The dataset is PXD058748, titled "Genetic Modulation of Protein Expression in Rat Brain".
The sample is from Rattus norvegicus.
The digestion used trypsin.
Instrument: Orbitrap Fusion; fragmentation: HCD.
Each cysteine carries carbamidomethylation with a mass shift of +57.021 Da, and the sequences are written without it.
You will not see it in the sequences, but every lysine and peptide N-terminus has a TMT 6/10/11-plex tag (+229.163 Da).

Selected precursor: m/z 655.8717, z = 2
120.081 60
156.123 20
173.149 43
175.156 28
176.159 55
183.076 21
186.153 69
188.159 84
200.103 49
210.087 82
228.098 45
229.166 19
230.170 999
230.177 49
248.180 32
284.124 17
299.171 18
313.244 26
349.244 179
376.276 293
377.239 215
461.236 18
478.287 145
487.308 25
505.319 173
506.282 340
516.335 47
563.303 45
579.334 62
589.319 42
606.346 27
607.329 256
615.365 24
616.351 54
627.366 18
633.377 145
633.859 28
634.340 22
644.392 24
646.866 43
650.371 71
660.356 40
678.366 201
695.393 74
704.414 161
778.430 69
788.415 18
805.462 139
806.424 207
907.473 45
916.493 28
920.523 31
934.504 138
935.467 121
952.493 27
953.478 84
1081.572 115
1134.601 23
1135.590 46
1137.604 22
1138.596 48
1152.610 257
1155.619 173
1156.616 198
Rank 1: FETAQEK - very strong
Elemental formula: C53[13C]8H97N11[15N]2O18 | Calculated mass: 1309.7284 Da | Matched intensity: 69% | Backbone bonds with an ion: 6 of 6 | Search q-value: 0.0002 | Observed mass: 1309.729 Da
Assignments:
120.081 60 immonium F
156.123 20 unassigned
173.149 43 unassigned
175.156 28 unassigned
176.159 55 unassigned
183.076 21 unassigned
186.153 69 unassigned
188.159 84 unassigned
200.103 49 int. AQ
210.087 82 unassigned
228.098 45 unassigned
229.166 19 unassigned
230.170 999 tag ion
230.177 49 unassigned
248.180 32 unassigned
284.124 17 unassigned
299.171 18 unassigned
313.244 26 unassigned
349.244 179 a1
376.276 293 y1
377.239 215 b1
461.236 18 unassigned
478.287 145 a2
487.308 25 y2-H2O
505.319 173 y2
506.282 340 b2
516.335 47 unassigned
563.303 45 unassigned
579.334 62 a3
589.319 42 b3-H2O
606.346 27 unassigned
607.329 256 b3
615.365 24 y3-H2O
616.351 54 y3-NH3
627.366 18 unassigned
633.377 145 y3
633.859 28 unassigned
634.340 22 unassigned
644.392 24 unassigned
646.866 43 parent-H2O++
650.371 71 a4
660.356 40 b4-H2O
678.366 201 b4
695.393 74 unassigned
704.414 161 y4
778.430 69 a5
788.415 18 b5-H2O
805.462 139 y5
806.424 207 b5
907.473 45 a6
916.493 28 y6-H2O
920.523 31 unassigned
934.504 138 y6
935.467 121 b6
952.493 27 unassigned
953.478 84 unassigned
1081.572 115 unassigned
1134.601 23 unassigned
1135.590 46 unassigned
1137.604 22 unassigned
1138.596 48 unassigned
1152.610 257 unassigned
1155.619 173 unassigned
1156.616 198 unassigned